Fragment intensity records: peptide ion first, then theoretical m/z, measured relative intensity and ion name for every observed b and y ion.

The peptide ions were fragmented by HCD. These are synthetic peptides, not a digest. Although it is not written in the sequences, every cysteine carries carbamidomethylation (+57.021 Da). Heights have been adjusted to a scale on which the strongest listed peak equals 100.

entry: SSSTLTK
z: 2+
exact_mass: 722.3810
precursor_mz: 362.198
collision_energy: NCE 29
mzs: [636.36, 549.32, 462.29, 361.24, 248.16, 175.07, 147.11]
intensities: [45, 100, 24, 28, 65, 41, 49]
ann: ["y6", "y5", "y4", "y3", "y2", "b2", "y1"]

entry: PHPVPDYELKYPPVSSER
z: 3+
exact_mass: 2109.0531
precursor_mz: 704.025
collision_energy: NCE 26
mzs: [1176.60, 1175.64, 1062.56, 1048.51, 938.48, 934.46, 889.95, 860.44, 840.42, 806.38, 771.40, 734.38, 674.35, 670.34, 531.78, 431.24, 386.20, 235.12, 175.12]
intensities: [1, 1, 3, 6, 100, 15, 1, 1, 27, 3, 33, 3, 4, 4, 1, 3, 12, 67, 4]
ann: ["b10", "y10", "y9", "b9", "y16 2+", "y8", "y15 2+", "b15 2+", "y14 2+", "b7", "y7", "y12 2+", "y6", "b11 2+", "y9 2+", "b4", "y7 2+", "b2", "y1"]

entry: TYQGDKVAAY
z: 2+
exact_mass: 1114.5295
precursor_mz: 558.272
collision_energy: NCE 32
mzs: [934.46, 863.43, 851.43, 792.39, 723.37, 693.32, 666.35, 565.23, 551.32, 467.74, 426.22, 393.18, 324.16, 265.12, 253.12, 182.08]
intensities: [15, 18, 35, 14, 47, 6, 4, 6, 8, 8, 15, 8, 4, 43, 33, 100]
ann: ["b9", "b8", "y8", "b7", "y7", "b6", "y6", "b5", "y5", "b9 2+", "y8 2+", "b3", "y3", "b2", "y2", "y1"]

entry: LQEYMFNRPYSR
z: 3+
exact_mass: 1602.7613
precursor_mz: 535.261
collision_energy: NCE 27
mzs: [745.85, 681.82, 617.30, 535.76, 522.27, 470.24, 396.71, 371.19, 242.15]
intensities: [26, 100, 23, 8, 2, 7, 2, 2, 12]
ann: ["y11 2+", "y10 2+", "y9 2+", "y8 2+", "y4", "y7 2+", "y6 2+", "b3", "b2"]

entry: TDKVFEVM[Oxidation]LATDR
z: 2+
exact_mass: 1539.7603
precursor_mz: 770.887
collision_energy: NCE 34
mzs: [1196.60, 1097.53, 1079.54, 950.46, 821.42, 722.35, 720.36, 662.85, 591.31, 575.31, 462.23, 444.25, 391.19, 345.18, 290.15, 217.08, 175.12]
intensities: [27, 90, 5, 35, 25, 20, 2, 12, 12, 20, 20, 100, 15, 35, 5, 15, 83]
ann: ["y10", "y9", "b9", "y8", "y7", "y6", "b6", "y11 2+", "b5", "y5", "y4", "b4", "y3", "b3", "y2", "b2", "y1"]

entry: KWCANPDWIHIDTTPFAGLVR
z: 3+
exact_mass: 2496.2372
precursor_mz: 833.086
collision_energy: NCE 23
mzs: [1326.72, 1189.66, 1185.08, 1171.54, 1092.04, 1076.57, 1012.02, 976.50, 961.55, 919.48, 872.37, 869.90, 860.50, 819.38, 813.44, 768.86, 759.45, 711.34, 663.86, 660.29, 654.80, 315.18, 175.12]
intensities: [20, 35, 50, 30, 50, 70, 25, 20, 30, 40, 35, 45, 20, 25, 60, 45, 65, 95, 90, 10, 100, 10, 15]
ann: ["y12", "y11", "y20 2+", "b9", "y19 2+", "y10", "y18 2+", "y17 2+", "y9", "y16 2+", "b7", "b14 2+", "y8", "b13 2+", "y14 2+", "b12 2+", "y7", "b11 2+", "y12 2+", "b5", "b10 2+", "b2", "y1"]

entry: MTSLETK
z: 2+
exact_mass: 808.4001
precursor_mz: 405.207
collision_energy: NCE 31
mzs: [678.37, 577.32, 490.29, 377.20, 248.16, 233.10, 147.11]
intensities: [100, 89, 22, 24, 89, 21, 16]
ann: ["y6", "y5", "y4", "y3", "y2", "b2", "y1"]

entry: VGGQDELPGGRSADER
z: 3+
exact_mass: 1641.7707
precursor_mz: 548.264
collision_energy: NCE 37
mzs: [944.45, 772.36, 743.85, 715.34, 651.31, 593.79, 577.26, 529.27, 472.73, 424.20, 342.18, 304.16, 214.12, 175.12, 157.10]
intensities: [3, 56, 16, 3, 29, 25, 3, 20, 37, 2, 2, 100, 3, 14, 12]
ann: ["y9", "y15 2+", "y14 2+", "y13 2+", "y12 2+", "y11 2+", "y5", "y10 2+", "y9 2+", "y8 2+", "b4", "y2", "b3", "y1", "b2"]

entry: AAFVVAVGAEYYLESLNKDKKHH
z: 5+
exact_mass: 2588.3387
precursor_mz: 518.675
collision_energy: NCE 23
mzs: [966.48, 937.97, 902.45, 837.93, 756.40, 734.38, 715.41, 701.36, 677.68, 674.87, 658.39, 644.66, 625.65, 618.33, 601.97, 559.32, 558.96, 553.81, 510.29, 504.60, 488.29, 450.25, 389.22, 290.15, 275.17, 156.08, 143.08]
intensities: [9, 1, 6, 11, 13, 6, 1, 11, 27, 12, 1, 100, 11, 10, 15, 30, 9, 6, 2, 3, 17, 2, 17, 8, 3, 7, 5]
ann: ["y16 2+", "y15 2+", "y14 2+", "y13 2+", "y12 2+", "y19 3+", "b8", "y18 3+", "y17 3+", "y11 2+", "b7", "y16 3+", "y15 3+", "y10 2+", "y14 3+", "b6", "y13 3+", "y9 2+", "y8 2+", "y12 3+", "b5", "y11 3+", "b4", "b3", "y4 2+", "y1", "b2"]

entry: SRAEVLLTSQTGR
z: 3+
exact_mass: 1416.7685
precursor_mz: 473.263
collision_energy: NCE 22
mzs: [875.49, 870.50, 769.46, 762.41, 656.37, 649.33, 548.28, 543.29, 479.27, 461.25, 444.22, 435.76, 385.23, 381.71, 333.19, 328.69, 325.17, 274.64, 272.15, 232.14, 231.13, 175.12]
intensities: [2, 7, 41, 25, 100, 93, 63, 42, 2, 56, 10, 17, 19, 10, 20, 14, 23, 10, 1, 6, 1, 2]
ann: ["y8", "b8", "b7", "y7", "b6", "y6", "y5", "b5", "b9 2+", "y4", "b4", "b8 2+", "b7 2+", "y7 2+", "y3", "b6 2+", "y6 2+", "y5 2+", "b5 2+", "y2", "y4 2+", "y1"]

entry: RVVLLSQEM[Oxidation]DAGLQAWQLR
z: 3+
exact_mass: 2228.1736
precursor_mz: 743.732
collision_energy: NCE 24
mzs: [1627.85, 1556.81, 1433.68, 1428.75, 1315.67, 1304.64, 1258.65, 1187.61, 1157.61, 1072.58, 1042.58, 1028.04, 971.54, 937.98, 925.55, 914.52, 907.47, 881.43, 824.89, 814.43, 801.44, 796.50, 781.38, 778.91, 717.35, 714.88, 673.38, 668.45, 658.34, 652.82, 629.83, 602.34, 594.31, 581.41, 579.31, 536.79, 521.79, 486.27, 468.33, 463.28, 457.76, 416.26, 401.22, 355.25, 334.73, 301.67, 291.21, 288.20, 256.18, 175.12]
intensities: [1, 1, 2, 10, 25, 6, 12, 9, 18, 7, 15, 4, 76, 2, 23, 19, 6, 3, 6, 40, 100, 31, 3, 15, 4, 16, 87, 20, 52, 8, 26, 72, 31, 93, 1, 9, 5, 3, 27, 9, 7, 44, 12, 22, 1, 1, 3, 29, 4, 20]
ann: ["b15", "b14", "y12", "b13", "b12", "y11", "b11", "b10", "y10", "b9", "y9", "b18 2+", "y8", "y16 2+", "b8", "y7", "b16 2+", "y15 2+", "y14 2+", "b15 2+", "y6", "b7", "y13 2+", "b14 2+", "y12 2+", "b13 2+", "y5", "b6", "b12 2+", "y11 2+", "b11 2+", "y4", "b10 2+", "b5", "y10 2+", "b9 2+", "y9 2+", "y8 2+", "b4", "b8 2+", "y7 2+", "y3", "y6 2+", "b3", "b6 2+", "y4 2+", "b5 2+", "y2", "b2", "y1"]

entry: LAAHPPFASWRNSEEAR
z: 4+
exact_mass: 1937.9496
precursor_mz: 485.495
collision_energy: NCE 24
mzs: [773.87, 734.40, 725.35, 676.82, 609.30, 603.29, 585.62, 567.77, 561.94, 524.25, 516.25, 483.90, 479.25, 393.22, 375.20, 367.70, 246.16, 185.13]
intensities: [47, 2, 7, 3, 100, 13, 32, 10, 9, 4, 32, 2, 1, 4, 1, 2, 3, 8]
ann: ["y13 2+", "b7", "y12 2+", "y11 2+", "y16 3+", "y10 2+", "y15 3+", "y9 2+", "y14 3+", "y8 2+", "y13 3+", "y12 3+", "b13 3+", "b4", "y3", "b7 2+", "y2", "b2"]

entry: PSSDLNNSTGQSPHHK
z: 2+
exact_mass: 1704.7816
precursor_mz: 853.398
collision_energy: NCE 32
mzs: [1434.67, 1422.62, 1319.65, 1206.56, 1092.52, 978.48, 891.44, 804.87, 790.40, 761.36, 660.33, 614.28, 605.32, 518.28, 421.23, 387.15, 284.17, 185.09]
intensities: [19, 36, 30, 93, 63, 57, 65, 28, 57, 32, 25, 28, 25, 95, 26, 100, 85, 27]
ann: ["y13", "b14", "y12", "y11", "y10", "y9", "y8", "y15 2+", "y7", "y14 2+", "y12 2+", "b6", "y5", "y4", "y3", "b4", "y2", "b2"]